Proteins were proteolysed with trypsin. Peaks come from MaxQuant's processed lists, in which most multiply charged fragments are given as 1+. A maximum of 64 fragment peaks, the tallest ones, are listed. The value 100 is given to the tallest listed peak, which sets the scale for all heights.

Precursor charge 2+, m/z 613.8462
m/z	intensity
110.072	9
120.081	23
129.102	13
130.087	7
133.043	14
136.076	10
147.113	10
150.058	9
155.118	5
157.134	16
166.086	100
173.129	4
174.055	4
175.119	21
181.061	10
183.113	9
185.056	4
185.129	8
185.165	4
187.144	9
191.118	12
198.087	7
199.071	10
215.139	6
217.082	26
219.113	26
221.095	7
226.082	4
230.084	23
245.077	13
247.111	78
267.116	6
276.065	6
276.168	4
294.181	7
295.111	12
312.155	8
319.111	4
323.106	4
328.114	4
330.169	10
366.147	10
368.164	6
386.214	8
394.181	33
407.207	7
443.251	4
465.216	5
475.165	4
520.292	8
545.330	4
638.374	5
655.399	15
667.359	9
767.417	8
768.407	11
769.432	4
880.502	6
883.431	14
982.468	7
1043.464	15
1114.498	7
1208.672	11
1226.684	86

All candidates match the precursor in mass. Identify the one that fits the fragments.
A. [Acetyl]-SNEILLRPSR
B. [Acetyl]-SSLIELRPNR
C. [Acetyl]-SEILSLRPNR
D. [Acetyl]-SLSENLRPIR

Option B.

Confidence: 99%
Explained peaks: precursor+ at 1226.684, b2+ at 217.082, y1+ at 175.119, y5+ at 655.399, b3+ at 330.169, b2-H2O+ at 199.071, y6-NH3+ at 767.417, b3-H2O+ at 312.155, y3+ at 386.214, y7-NH3+ at 880.502, y5-NH3+ at 638.374, b4+ at 443.251